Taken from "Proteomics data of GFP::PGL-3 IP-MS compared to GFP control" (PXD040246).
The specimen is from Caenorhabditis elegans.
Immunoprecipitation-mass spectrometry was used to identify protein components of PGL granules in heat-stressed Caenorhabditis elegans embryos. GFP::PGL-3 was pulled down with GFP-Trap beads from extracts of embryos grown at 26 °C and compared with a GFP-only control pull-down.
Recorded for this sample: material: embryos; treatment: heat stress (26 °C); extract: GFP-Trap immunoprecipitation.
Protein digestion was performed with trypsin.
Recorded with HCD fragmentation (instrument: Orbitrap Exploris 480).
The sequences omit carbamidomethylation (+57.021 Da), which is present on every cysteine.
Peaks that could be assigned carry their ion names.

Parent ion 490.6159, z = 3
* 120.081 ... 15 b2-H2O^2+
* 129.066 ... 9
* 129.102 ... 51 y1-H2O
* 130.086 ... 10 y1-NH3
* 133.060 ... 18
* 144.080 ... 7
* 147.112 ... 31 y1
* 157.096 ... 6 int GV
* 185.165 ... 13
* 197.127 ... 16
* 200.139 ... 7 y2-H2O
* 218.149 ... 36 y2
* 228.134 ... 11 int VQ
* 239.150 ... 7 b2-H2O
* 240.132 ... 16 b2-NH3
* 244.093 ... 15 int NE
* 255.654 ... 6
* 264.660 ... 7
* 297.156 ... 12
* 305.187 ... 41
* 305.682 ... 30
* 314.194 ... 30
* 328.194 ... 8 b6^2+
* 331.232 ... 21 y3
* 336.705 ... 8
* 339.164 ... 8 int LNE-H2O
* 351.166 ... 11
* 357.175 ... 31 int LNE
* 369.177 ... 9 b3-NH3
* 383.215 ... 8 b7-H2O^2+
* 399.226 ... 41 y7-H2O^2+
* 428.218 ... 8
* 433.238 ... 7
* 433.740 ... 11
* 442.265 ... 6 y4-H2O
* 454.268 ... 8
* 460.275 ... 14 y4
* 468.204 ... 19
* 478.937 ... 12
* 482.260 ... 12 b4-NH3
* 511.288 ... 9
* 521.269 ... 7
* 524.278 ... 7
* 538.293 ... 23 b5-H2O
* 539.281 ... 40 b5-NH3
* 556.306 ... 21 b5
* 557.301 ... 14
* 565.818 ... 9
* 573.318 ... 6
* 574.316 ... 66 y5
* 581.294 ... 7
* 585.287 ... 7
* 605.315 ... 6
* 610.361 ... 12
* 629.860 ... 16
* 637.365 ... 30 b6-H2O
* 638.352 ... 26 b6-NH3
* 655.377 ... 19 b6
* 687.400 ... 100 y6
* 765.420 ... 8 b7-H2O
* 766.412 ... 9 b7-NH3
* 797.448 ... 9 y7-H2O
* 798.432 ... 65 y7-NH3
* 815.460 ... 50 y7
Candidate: QKELGVQLNELAK
Confidence in the match: 99%
Modified residues: none | Elemental formula: C64H112N18O21 | Calculated monoisotopic mass: 1468.8249 Da | Backbone bonds with an ion: 8 of 12 | Source protein: FACT complex subunit spt-16 (spt-16, Q9N5R9) | Residues: 478-490 | Organism: Caenorhabditis elegans | Residues whose order the peaks leave open: Q1-G5